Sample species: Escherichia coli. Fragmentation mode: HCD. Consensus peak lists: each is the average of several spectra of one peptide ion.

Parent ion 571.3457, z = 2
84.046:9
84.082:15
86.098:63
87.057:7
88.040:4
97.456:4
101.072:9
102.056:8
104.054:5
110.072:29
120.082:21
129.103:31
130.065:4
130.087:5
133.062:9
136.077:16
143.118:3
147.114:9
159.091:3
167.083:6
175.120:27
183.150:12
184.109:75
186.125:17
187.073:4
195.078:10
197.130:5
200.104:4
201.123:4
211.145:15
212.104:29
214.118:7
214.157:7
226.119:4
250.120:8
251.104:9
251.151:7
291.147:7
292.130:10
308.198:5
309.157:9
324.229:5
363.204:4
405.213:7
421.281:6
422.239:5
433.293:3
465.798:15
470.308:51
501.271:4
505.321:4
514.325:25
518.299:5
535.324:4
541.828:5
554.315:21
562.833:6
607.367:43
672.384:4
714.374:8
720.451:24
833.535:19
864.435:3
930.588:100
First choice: NPPLLHPVVR
Reliability: 99%
Formula: C53H88N16O12
Share of listed intensity explained: 69%
Bond coverage: 7 of 9
Species: Escherichia coli
Order not shown by the fragments: P7-V9
Peak annotations:
86.098,Imm-L/I
87.057,a1
110.072,Imm-H
175.120,y1
183.150,internal PL-CO
184.109,a2
195.078,b2-NH3
197.130,internal PV
211.145,internal PL
212.104,b2
251.151,internal LH
291.147,b3-H2O
292.130,b3-NH3
308.198,internal PPL
309.157,b3
324.229,internal PLL
405.213,b4-NH3
421.281,internal PPLL
422.239,b4
465.798,y8^2+
470.308,y4
514.325,y9^2+
518.299,b5-NH3
535.324,b5
562.833,prec-NH3^2+
607.367,y5
672.384,b6
720.451,y6
833.535,y7
930.588,y8